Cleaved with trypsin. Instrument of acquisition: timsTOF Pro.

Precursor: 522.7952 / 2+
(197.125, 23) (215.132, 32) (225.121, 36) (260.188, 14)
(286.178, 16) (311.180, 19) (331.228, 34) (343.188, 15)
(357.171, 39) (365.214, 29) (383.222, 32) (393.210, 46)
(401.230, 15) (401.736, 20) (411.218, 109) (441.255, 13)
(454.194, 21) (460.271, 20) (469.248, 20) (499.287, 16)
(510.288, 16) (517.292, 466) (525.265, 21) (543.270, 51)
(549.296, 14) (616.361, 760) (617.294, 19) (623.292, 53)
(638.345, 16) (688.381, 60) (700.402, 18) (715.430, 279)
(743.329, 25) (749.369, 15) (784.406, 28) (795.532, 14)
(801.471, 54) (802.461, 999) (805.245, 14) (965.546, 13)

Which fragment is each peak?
{"331.23": "y3 +ALK", "460.27": "y4 +E", "517.29": "y5 +G", "616.36": "y6 +V", "715.43": "y7 +V", "802.46": "y8 +S", "401.74": "y8++", "499.29": "y5-H2O", "225.12": "b2-H2O", "411.22": "b4-H2O", "510.29": "b5-H2O", "357.17": "VGEA internal"}

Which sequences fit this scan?
ELSVVGEALK (99%)